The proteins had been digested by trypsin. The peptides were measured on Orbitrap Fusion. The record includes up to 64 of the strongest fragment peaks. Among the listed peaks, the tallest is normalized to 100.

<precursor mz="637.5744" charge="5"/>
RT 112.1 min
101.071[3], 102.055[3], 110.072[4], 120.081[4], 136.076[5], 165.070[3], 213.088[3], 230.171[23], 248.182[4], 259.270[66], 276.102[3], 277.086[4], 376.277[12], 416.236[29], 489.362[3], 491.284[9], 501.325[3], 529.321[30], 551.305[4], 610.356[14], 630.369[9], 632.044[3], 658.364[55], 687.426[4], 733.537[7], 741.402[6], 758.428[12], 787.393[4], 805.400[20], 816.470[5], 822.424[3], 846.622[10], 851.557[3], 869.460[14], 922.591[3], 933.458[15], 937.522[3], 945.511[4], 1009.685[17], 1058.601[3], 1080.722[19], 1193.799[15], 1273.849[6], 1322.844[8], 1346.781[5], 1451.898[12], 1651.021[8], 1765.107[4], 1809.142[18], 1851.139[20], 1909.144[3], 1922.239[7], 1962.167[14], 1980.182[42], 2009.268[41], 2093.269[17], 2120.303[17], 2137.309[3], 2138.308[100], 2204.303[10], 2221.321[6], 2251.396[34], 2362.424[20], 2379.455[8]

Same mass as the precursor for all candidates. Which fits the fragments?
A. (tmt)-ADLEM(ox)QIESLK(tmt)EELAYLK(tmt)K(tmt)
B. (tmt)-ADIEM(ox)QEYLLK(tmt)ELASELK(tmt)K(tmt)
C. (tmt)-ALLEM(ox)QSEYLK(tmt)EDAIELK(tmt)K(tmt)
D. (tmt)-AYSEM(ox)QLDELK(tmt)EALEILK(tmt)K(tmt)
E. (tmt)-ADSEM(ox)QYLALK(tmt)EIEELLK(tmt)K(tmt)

A. b and y ions matched: 19 for A, 10 for B, 3 for C, 4 for D and 4 for E.

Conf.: very high, 99%
Fragment ions: 101.071 imm. Q, 102.055 imm. E, 136.076 imm. Y, 230.171 intact tag, 276.102 int(M(ox)Q), 277.086 int(EM(ox)), 376.277 y1, 416.236 b2, 501.325 a3, 529.321 b3, 630.369 a4, 658.364 b4, 687.426 int(ESLK(tmt)), 733.537 y2, 741.402 b5-CH4SO, 787.393 b5-H2O, 805.400 b5, 846.622 y3, 869.460 b6-CH4SO, 933.458 b6, 1009.685 y4, 1080.722 y5, 1193.799 y6, 1322.844 y7, 1451.898 y8, 1809.142 y9, 1922.239 y10, 2009.268 y11, 2120.303 y12-H2O, 2138.308 y12, 2251.396 y13, 2362.424 y14-NH3, 2379.455 y14